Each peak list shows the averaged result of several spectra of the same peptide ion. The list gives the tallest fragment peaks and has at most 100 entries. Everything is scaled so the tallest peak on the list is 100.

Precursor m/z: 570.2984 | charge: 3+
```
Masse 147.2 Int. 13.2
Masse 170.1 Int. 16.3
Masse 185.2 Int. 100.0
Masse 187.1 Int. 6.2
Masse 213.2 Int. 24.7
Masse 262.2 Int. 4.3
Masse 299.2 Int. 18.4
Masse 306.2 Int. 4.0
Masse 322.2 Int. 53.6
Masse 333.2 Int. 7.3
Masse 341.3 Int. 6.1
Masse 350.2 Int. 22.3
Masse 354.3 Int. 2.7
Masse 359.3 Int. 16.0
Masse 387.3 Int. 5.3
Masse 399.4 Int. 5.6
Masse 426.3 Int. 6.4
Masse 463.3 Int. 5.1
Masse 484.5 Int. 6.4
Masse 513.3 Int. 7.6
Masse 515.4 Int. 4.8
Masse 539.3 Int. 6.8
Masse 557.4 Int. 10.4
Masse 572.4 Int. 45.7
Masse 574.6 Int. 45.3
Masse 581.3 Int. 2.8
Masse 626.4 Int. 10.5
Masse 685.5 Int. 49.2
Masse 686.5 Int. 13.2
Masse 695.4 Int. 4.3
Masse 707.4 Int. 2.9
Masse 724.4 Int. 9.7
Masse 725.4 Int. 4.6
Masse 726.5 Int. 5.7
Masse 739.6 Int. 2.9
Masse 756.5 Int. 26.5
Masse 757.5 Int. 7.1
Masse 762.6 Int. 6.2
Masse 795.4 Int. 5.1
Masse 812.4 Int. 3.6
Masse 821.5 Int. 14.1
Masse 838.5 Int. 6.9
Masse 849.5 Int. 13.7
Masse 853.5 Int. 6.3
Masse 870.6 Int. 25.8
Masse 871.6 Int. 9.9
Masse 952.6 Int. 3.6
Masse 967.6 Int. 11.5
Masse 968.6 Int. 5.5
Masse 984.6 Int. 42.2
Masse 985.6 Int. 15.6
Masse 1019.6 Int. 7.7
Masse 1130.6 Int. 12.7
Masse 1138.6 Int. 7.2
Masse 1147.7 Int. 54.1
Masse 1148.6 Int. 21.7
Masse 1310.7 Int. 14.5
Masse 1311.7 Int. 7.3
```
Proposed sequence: LVWYYNNALGRPDK, probability 99%
PTMs: none
Elemental formula: C80H117N21O21
Explained intensity: 70%
Order not fixed by the main ion series: L1-V2
Peak identities: 147.2 y1; 262.2 y2; 359.3 y3; 515.4 y4; 572.4 y5; 685.5 y6; 756.5 y7; 870.6 y8; 984.6 y9; 1147.7 y10; 574.6 y10^2+; 1310.7 y11; 213.2 b2; 399.4 b3; 724.4 b12^2+; 341.3 y3-H2O; 853.5 y8-NH3; 967.6 y9-NH3; 1130.6 y10-NH3; 707.4 b5-H2O; 821.5 b6-H2O; 185.2 a2; 686.5 y6 isotope; 757.5 y7 isotope; 871.6 y8 isotope; 968.6 y9-NH3 isotope; 985.6 y9 isotope; 1148.6 y10 isotope; 1311.7 y11 isotope

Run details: The sample under study is from Zea mays. Acquired with HCD fragmentation. Fragment masses are of low resolution, good to about 0.5 m/z.